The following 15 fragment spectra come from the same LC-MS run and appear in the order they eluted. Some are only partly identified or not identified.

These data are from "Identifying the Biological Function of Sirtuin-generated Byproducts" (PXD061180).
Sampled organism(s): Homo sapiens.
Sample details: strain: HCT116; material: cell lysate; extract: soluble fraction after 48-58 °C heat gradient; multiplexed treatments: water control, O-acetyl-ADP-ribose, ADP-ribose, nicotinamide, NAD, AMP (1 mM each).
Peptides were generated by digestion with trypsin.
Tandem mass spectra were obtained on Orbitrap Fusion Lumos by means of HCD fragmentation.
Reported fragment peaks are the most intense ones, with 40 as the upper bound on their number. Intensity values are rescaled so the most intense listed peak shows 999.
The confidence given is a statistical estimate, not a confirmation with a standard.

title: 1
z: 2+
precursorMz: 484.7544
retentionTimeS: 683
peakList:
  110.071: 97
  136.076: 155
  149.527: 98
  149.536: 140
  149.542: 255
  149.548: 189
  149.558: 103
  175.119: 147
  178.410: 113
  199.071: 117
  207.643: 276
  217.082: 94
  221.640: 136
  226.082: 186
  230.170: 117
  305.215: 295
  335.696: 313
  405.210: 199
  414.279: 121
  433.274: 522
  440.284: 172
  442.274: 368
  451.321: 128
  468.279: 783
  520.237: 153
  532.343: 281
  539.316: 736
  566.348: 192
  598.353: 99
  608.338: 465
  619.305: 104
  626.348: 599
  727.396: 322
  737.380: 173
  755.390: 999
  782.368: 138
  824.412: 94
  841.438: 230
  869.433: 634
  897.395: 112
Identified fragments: -
Proposed peptide: unknown

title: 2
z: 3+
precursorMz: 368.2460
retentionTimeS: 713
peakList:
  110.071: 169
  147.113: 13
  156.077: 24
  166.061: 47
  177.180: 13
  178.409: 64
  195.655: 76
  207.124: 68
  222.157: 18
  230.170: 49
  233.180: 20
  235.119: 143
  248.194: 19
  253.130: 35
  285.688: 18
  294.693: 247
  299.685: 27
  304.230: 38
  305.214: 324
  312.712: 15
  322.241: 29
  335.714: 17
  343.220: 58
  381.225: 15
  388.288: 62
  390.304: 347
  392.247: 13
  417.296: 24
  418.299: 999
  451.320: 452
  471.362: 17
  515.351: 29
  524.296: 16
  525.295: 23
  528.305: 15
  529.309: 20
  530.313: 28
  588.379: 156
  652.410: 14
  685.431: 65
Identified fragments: -
Proposed peptide: unidentified

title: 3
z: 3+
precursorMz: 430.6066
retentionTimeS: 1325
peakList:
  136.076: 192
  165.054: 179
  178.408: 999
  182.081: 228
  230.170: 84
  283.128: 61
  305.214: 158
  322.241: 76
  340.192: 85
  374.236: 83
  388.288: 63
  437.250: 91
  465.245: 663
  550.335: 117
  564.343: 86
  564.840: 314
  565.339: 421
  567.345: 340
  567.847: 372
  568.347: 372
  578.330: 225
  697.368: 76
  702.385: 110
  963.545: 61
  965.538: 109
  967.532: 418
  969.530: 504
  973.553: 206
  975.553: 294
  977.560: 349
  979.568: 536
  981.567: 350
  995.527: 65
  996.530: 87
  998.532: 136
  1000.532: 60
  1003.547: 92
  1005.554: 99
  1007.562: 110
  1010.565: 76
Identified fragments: -
Proposed peptide: no confident match

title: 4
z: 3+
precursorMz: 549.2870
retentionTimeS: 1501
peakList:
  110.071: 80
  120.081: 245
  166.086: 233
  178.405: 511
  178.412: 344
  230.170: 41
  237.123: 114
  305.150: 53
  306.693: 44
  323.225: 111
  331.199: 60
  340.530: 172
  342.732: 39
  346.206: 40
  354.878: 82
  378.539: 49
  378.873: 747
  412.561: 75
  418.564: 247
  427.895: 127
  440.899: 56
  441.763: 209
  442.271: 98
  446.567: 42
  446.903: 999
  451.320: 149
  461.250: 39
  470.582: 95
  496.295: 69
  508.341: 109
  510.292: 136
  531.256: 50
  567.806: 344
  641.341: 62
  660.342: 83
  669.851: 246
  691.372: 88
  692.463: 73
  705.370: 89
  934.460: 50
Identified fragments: -
Proposed peptide: unassigned

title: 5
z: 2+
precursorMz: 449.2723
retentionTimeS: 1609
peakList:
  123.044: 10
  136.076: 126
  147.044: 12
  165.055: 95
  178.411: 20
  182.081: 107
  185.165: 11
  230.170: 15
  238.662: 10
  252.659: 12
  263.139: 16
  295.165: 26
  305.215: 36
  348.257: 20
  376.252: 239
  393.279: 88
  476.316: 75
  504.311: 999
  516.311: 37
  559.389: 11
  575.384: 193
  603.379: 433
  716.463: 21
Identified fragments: -
Proposed peptide: unassigned

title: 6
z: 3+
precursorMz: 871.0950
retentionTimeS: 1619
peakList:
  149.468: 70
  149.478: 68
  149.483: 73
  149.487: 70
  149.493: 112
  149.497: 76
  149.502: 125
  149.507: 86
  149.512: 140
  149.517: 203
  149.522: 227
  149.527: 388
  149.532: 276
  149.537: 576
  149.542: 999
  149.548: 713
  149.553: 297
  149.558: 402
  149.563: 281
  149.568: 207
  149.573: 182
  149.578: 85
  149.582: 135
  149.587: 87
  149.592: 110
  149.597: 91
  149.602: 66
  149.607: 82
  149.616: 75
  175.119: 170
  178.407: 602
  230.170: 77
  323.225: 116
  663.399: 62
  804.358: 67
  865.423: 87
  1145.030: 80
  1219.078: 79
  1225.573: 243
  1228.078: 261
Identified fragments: -
Proposed peptide: not identified

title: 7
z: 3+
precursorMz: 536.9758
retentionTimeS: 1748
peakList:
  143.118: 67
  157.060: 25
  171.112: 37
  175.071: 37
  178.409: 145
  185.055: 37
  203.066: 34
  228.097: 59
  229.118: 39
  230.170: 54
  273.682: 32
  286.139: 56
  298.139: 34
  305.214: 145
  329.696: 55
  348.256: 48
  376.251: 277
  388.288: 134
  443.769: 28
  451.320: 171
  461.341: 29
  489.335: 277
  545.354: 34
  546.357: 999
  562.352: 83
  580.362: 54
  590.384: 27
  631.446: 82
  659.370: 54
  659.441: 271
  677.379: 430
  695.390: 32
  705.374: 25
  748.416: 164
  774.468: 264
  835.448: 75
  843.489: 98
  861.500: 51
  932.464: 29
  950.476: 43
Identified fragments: -
Proposed peptide: none found

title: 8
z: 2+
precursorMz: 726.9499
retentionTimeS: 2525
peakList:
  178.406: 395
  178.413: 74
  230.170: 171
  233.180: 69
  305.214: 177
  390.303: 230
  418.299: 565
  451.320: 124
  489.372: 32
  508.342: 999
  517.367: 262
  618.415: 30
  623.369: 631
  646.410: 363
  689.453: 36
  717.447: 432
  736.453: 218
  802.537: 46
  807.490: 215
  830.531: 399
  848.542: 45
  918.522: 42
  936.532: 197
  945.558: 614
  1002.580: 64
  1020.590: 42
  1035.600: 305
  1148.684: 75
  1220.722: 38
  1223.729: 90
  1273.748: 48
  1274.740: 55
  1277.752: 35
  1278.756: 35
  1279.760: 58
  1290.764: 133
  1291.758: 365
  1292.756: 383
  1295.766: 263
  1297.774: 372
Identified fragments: -
Proposed peptide: no peptide assigned

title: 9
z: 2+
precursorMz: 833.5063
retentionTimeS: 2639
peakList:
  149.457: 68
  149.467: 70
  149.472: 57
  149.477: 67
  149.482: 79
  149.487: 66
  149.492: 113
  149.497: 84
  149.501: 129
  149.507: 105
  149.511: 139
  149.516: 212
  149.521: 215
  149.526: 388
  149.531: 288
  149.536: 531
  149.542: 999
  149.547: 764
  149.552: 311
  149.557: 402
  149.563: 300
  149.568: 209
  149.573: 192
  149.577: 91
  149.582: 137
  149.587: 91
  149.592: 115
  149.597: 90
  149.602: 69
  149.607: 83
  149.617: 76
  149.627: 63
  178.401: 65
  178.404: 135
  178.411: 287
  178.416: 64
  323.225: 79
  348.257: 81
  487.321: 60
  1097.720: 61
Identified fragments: -
Proposed peptide: not identified

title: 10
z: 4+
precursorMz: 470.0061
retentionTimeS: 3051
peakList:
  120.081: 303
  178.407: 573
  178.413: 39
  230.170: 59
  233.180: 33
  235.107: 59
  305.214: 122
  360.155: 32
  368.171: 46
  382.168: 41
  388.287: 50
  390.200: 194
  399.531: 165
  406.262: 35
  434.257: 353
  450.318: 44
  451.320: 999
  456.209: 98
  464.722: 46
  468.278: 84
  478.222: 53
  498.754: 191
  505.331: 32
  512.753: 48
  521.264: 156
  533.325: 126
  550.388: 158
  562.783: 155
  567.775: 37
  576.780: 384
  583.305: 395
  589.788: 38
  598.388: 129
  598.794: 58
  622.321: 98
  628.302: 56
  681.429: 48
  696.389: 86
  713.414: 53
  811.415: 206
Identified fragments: -
Proposed peptide: unknown

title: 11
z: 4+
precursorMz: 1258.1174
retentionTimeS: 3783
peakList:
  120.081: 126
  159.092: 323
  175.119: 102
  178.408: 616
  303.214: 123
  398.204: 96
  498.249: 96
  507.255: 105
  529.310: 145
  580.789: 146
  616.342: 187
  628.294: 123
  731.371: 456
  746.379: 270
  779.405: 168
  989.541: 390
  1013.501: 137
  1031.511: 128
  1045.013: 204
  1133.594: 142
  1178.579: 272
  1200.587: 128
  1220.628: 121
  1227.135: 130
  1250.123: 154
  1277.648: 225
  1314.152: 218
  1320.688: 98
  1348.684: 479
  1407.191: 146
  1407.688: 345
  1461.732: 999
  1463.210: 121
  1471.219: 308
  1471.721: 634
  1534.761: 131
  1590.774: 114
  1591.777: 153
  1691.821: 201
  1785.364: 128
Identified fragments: -
Proposed peptide: no confident match

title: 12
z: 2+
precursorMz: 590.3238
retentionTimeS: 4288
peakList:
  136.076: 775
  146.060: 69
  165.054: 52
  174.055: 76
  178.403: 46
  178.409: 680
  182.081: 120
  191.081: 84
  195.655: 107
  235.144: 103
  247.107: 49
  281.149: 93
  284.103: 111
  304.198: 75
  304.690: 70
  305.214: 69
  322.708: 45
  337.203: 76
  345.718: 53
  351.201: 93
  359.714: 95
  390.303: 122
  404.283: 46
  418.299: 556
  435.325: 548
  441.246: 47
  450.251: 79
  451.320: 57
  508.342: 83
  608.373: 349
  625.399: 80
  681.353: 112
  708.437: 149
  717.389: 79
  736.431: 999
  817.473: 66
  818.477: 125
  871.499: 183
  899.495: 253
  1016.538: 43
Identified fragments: -
Proposed peptide: no reliable match

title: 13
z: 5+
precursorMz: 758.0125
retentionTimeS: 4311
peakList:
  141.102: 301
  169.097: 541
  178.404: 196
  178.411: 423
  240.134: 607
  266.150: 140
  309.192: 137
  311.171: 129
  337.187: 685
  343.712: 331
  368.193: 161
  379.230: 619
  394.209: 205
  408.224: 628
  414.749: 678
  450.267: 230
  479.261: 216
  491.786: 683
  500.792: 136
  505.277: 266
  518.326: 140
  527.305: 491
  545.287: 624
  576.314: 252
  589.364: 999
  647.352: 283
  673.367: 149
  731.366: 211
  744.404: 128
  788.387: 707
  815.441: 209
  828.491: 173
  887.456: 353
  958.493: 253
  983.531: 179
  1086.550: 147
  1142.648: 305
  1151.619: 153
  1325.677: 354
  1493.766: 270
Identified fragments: -
Proposed peptide: no peptide assigned

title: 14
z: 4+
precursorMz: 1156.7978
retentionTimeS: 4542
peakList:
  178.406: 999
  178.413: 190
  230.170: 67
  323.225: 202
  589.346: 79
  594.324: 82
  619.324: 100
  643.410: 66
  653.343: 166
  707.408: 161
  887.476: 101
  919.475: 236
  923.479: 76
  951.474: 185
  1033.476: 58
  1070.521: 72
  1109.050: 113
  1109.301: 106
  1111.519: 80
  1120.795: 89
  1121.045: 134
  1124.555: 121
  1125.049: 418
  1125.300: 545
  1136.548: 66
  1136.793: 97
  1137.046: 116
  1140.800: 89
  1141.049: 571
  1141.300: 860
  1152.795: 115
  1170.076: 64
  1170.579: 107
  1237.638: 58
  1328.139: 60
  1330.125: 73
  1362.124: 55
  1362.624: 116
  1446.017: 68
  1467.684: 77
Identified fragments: -
Proposed peptide: no reliable match

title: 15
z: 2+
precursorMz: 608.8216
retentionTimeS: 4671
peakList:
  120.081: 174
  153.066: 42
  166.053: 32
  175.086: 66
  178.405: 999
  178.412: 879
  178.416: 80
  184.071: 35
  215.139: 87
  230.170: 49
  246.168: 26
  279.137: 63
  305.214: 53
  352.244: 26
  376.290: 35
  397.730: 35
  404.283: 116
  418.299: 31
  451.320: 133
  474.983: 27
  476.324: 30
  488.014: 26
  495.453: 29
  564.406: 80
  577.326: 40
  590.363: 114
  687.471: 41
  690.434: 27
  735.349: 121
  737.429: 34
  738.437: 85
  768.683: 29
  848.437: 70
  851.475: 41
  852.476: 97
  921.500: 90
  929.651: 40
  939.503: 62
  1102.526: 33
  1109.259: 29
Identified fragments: -
Proposed peptide: unknown